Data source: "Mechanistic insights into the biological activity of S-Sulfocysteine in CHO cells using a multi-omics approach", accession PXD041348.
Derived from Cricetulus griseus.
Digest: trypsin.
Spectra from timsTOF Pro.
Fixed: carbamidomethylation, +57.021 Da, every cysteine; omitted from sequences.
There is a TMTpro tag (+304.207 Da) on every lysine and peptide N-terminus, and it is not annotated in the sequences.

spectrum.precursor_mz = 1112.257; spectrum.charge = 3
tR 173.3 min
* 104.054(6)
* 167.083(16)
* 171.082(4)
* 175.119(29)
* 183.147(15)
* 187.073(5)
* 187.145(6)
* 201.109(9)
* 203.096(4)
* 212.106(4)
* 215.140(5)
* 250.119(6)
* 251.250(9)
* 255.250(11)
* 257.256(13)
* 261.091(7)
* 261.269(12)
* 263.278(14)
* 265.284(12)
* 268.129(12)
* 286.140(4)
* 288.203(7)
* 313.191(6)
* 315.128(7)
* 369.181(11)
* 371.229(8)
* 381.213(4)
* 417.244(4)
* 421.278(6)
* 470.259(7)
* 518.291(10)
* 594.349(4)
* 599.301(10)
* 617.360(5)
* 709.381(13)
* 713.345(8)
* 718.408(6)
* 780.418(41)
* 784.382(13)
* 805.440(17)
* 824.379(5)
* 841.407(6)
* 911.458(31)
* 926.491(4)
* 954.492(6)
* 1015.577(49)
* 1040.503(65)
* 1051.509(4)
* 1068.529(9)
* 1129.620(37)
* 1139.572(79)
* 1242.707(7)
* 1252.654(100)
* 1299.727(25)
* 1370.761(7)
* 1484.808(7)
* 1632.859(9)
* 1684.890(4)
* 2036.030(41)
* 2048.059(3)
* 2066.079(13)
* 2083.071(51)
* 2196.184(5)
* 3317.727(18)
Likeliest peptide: AFADAMEVIPSTLAENAGLNPISTVTELR (prob. 99%)
Modified residues: only the fixed ones | Formula: C140[13C]7H241N35[15N]2O48S | Monoisotopic mass: 3333.7451 Da | Backbone bonds with an ion: 21 of 28 | Precursor neutral mass: 3333.749 Da
Peak identities: Imm-M at 104.05; y1 at 175.12; AD internal at 187.07; TL-CO internal at 187.15; TL internal at 215.14; ME internal at 261.09; PST-H2O internal at 268.13; PST internal at 286.14; y2 at 288.20; AEN internal at 315.13; y3 at 417.24; PSTLA internal at 470.26; y4 at 518.29; b3 at 594.35; PSTLAE internal at 599.30; y5 at 617.36; b4 at 709.38; y6 at 718.41; b5 at 780.42; y7 at 805.44; b6 at 911.46; y9 at 1015.58; b7 at 1040.50; y10 at 1129.62; b8 at 1139.57; y11 at 1242.71; b9 at 1252.65; y12 at 1299.73; y13 at 1370.76; y14 at 1484.81; b13-H2O at 1632.86; y16 at 1684.89; b17 at 2036.03; y20-NH3 at 2066.08; y21 at 2196.18